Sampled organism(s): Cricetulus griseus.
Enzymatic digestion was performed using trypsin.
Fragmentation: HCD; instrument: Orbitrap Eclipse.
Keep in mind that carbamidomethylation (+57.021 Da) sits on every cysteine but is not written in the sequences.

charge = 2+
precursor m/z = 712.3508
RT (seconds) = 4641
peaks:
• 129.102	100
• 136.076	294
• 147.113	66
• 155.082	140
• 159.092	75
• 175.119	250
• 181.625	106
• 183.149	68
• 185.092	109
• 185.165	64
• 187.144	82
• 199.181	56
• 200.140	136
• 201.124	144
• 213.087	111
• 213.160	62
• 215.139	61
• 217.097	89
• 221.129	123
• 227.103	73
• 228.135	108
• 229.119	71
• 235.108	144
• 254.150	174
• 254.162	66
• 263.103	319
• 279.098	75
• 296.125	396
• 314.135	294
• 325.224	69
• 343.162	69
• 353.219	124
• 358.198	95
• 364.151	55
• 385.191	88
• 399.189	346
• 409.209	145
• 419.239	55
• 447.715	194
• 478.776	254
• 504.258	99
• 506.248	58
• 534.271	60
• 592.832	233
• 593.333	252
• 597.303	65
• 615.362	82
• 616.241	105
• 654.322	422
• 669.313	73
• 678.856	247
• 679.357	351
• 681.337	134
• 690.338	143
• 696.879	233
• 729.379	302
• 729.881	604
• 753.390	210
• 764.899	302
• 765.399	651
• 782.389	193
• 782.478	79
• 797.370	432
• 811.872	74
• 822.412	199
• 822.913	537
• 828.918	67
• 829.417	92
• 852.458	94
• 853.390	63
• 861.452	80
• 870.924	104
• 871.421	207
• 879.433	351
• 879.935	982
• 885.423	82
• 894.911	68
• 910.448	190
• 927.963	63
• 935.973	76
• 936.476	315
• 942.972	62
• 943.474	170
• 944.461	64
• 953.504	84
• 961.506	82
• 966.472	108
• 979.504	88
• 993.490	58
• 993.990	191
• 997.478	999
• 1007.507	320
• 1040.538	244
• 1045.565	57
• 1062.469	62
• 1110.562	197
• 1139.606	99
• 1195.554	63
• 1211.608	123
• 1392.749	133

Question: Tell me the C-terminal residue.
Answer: It is arginine (R).

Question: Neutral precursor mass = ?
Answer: Computed: 1422.687 Da. Method: (m/z − 1.00728) × 2.

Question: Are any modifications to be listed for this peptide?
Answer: Negative.

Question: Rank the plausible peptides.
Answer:
  DPTISQTFMLDR (99%)

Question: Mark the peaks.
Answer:
997.478 → y8
296.125 → b3-H2O
314.135 → b3
175.119 → y1
1110.562 → y9
782.389 → y6
910.448 → y7
409.209 → b4-H2O
681.337 → y5
1211.608 → y10
213.087 → b2
185.092 → a2
597.303 → y10-H2O++
534.271 → y4
Another precursor seems to contribute: RPHDYQPLPGMSENPSVYVPGVVSTVVPDSAHK (5+), giving y1 147.113, b2 254.162, b4 506.248, y6 654.322, b5 669.313, y7 753.390, b6 797.370, y8 852.458, y9 953.504, b8 1007.507, y10 1040.538, y11 1139.606, y14 1392.749